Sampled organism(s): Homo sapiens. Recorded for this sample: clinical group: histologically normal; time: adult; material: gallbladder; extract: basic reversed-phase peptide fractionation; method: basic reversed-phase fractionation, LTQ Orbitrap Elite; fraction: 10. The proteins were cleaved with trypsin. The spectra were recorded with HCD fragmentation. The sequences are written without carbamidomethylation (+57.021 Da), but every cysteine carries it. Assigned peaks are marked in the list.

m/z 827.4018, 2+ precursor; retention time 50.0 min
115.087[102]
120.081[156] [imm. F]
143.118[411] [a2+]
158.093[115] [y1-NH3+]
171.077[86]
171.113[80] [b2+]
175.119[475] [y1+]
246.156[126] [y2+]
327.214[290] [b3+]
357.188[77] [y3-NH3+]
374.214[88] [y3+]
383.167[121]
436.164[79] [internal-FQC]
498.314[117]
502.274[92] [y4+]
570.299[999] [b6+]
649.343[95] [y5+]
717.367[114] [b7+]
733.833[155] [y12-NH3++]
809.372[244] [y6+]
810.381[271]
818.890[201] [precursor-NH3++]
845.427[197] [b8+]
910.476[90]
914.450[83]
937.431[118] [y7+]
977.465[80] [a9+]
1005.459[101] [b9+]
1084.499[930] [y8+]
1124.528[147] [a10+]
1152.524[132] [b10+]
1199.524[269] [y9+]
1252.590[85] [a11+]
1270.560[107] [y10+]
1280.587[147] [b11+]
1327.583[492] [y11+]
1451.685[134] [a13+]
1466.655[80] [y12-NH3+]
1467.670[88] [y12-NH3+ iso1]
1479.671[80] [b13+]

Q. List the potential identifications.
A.
1. GIRGADFQCFQQAR [0.99]